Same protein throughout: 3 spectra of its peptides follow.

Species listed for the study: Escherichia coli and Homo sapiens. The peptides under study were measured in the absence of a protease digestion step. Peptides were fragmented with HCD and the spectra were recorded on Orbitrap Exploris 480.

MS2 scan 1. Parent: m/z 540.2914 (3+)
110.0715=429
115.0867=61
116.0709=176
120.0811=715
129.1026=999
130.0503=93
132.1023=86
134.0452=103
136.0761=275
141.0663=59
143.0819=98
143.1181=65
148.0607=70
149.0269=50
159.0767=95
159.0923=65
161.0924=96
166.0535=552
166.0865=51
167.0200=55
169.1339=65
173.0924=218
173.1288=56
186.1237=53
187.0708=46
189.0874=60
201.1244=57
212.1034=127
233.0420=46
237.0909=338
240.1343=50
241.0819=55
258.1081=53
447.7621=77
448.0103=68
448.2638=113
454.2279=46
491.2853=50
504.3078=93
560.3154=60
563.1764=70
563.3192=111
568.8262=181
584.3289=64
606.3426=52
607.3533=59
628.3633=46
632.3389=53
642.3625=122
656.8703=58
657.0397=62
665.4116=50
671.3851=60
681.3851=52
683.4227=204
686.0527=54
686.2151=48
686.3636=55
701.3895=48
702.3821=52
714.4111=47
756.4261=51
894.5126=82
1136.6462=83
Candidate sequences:
1. RKLIGDPNLEFVAM(+15.99) (confidence 99%)
Annotated peaks: 166.05: y1 | 237.09: y2 | 683.42: b6 | 894.51: b8 | 447.76: b8²⁺ | 504.31: b9²⁺ | 1136.65: b10 | 568.83: b10²⁺ | 642.36: b11²⁺ | 173.09: y2-CH4SO | 665.41: b6-H2O | 560.32: b10-NH3²⁺ | 454.23: internal PNLE | 120.08: F immonium

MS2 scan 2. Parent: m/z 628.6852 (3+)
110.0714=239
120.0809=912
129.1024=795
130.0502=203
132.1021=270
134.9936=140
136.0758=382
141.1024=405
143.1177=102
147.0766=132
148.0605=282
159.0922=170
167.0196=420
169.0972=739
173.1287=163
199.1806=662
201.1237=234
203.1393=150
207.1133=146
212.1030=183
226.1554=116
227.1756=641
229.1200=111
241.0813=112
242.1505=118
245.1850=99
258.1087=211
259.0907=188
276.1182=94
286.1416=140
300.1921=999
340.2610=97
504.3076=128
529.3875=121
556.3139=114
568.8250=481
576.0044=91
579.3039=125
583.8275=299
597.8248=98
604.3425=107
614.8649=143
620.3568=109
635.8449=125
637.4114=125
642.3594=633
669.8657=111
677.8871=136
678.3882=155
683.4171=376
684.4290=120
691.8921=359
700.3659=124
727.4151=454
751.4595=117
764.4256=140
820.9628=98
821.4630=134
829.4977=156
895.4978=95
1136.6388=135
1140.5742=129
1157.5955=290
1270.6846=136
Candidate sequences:
1. RKLIGDPNLEFVAMPAL (confidence 99%)
Annotated peaks: 132.10: y1 | 203.14: y2 | 300.19: y3 | 683.42: b6 | 504.31: b9²⁺ | 1136.64: b10 | 568.83: b10²⁺ | 642.36: b11²⁺ | 691.89: b12²⁺ | 727.42: b13²⁺ | 286.14: internal IGD | 700.37: internal PNLEFV | 120.08: F immonium

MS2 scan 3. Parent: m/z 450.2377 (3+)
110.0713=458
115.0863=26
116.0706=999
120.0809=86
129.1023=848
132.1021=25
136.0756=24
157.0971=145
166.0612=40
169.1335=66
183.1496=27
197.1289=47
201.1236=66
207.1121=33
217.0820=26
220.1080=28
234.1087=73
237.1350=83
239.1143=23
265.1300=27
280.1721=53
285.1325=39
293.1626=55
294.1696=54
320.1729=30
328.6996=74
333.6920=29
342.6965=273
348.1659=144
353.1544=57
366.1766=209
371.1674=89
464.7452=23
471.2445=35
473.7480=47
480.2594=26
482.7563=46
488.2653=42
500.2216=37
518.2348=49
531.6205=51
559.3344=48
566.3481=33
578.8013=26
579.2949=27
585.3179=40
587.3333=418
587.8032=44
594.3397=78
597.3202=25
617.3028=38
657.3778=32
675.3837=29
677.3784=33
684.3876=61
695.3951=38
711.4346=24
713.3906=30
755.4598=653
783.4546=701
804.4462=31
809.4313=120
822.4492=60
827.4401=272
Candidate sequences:
1. GVEVHPLVFHTN (confidence 99%)
Annotated peaks: 234.11: y2 | 371.17: y3 | 518.23: y4 | 617.30: y5 | 827.44: y7 | 482.76: y8²⁺ | 157.10: b2 | 217.08: y2-NH3 | 353.15: y3-H2O | 500.22: y4-H2O | 809.43: y7-H2O | 473.75: y8-H2O²⁺ | 587.80: y10-H2O²⁺ | 129.10: a2 | 348.17: internal EVH-H2O | 366.18: internal EVH | 594.34: internal PLVFH | 110.07: H immonium | 120.08: F immonium

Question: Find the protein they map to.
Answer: GTP-binding nuclear protein Ran (RAN, P62826, Homo sapiens).

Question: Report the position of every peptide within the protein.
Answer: GVEVHPLVFHTN (44-55), RKLIGDPNLEFVAM (166-179), RKLIGDPNLEFVAMPAL (166-182).

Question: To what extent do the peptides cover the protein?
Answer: 29 of 216 residues (13%).